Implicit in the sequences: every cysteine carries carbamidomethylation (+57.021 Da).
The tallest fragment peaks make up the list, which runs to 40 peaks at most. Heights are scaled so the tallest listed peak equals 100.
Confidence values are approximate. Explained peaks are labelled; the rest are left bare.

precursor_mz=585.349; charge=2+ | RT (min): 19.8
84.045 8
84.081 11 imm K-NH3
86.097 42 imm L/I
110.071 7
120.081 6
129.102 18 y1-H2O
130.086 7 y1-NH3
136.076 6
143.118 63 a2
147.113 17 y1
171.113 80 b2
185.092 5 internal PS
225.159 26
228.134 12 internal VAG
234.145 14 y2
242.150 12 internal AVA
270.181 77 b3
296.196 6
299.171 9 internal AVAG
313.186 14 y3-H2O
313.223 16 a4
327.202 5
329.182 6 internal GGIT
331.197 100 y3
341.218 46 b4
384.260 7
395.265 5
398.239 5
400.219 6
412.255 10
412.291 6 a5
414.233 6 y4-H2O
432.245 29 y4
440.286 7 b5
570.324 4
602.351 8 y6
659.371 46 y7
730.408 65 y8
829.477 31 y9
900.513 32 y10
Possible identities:
* GLVAVAGGITPSK 0.99
Calculated monoisotopic mass: 1168.6816 Da | Share of listed intensity explained: 88% | Backbone bonds with an ion: 10 of 12 | Protein match: Bifunctional enzyme Fae/Hps (fae-hps, O27518) | Organism: Methanothermobacter thermautotrophicus | Neutral mass: 1168.683 Da

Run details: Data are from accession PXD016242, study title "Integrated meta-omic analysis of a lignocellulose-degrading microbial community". Recorded for this sample: organism: SEM1b microbial consortium (Ruminiclostridium thermocellum, Coprothermobacter proteolyticus, Methanothermobacter thermautotrophicus and others); material: cells from culture; medium: spruce cellulose medium; time: 13 h. The proteins were cleaved with trypsin. Instrument: Q Exactive, HCD.